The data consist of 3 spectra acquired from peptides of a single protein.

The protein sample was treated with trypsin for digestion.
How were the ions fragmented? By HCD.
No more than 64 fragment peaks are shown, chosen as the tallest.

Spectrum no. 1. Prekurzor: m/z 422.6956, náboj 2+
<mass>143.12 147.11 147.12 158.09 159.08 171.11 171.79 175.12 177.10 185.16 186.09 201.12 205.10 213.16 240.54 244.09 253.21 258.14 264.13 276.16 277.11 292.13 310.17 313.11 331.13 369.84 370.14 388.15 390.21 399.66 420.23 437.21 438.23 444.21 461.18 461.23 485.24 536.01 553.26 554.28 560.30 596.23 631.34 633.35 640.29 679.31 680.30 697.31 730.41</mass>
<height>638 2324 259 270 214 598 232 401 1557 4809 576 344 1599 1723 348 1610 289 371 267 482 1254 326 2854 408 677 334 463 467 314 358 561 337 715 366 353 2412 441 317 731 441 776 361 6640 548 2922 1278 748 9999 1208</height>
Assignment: FGSDQYK
Conf.: very strong
Fragment matches: y6 (697.31), y5 (640.29), y2 (310.17), y1 (147.11), internal DQ (244.09), b2 (205.10), a2 (177.10), y6-H2O (679.31), y4 (553.26), y3 (438.23), internal SDQ (331.13), y3-H2O (420.23), internal GSDQ (388.15), internal SDQ-H2O (313.11), b3 (292.13), a3 (264.13)
Likely co-fragmented peptide: IVAVGQEK, 2+, precursor 422.25. Ions: b2 (213.16), y2 (276.16), y4 (461.23), y5 (560.30), y6 (631.34), y7 (730.41)

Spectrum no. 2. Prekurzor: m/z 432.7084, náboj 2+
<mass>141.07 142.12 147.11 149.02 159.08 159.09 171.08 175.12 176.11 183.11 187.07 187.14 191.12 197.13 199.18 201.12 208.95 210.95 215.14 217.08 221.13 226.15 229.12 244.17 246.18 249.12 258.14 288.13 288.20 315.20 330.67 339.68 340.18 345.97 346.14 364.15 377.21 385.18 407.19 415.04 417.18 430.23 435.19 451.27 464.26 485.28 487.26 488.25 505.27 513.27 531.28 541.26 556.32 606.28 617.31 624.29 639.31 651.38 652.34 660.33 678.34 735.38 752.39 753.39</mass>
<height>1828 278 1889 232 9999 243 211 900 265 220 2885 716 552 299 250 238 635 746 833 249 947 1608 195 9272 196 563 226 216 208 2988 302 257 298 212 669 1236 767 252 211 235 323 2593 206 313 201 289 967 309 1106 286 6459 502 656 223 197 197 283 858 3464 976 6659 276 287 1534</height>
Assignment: DAFTDAPK
Conf.: very strong
Fragment matches: a2 (159.08), y2 (244.17), y6 (678.34), y5 (531.28), y3 (315.20), b2 (187.07), y4 (430.23), y1 (147.11), y2-H2O (226.15), internal FTD (364.15), y6-H2O (660.33), internal FT-CO (221.13), internal FTD-H2O (346.14), internal FT (249.12), b4-H2O (417.18), y6-H2O^2 (330.67), y5-H2O (513.27), y6^2 (339.68), internal TD (217.08), a4 (407.19), b4 (435.19)

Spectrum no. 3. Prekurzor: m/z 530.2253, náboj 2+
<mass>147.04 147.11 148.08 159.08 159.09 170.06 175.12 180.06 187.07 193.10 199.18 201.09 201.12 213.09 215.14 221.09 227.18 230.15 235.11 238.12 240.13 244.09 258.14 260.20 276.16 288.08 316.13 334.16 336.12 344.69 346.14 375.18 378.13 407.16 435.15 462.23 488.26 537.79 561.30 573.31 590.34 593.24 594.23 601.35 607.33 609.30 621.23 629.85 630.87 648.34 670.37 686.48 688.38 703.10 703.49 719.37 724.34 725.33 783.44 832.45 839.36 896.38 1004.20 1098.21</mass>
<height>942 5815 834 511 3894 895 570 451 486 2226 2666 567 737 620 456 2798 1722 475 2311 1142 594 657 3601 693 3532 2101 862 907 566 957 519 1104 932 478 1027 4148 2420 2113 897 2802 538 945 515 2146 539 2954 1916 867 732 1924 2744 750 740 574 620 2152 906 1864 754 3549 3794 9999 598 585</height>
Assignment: YGDDFWEK
Conf.: very strong
Fragment matches: y7 (896.38), y1 (147.11), y3 (462.23), immonium W (159.09), y6 (839.36), y2-H2O (258.14), y2 (276.16), y4 (609.30), b2 (221.09), a2 (193.10), internal GDD (288.08), internal GDDF (435.15), internal DDF (378.13), internal FW (334.16), y5 (724.34), internal WE (316.13), b3 (336.12)

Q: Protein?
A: Uncharacterized protein (B9G79_11535, A0A1Z3N9L0, Bdellovibrio bacteriovorus).

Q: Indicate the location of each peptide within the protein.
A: YGDDFWEK (236-243), DAFTDAPK (287-294), FGSDQYK (465-471).

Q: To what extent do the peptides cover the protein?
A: The peptides include 23 of the 943 residues of the protein (2%).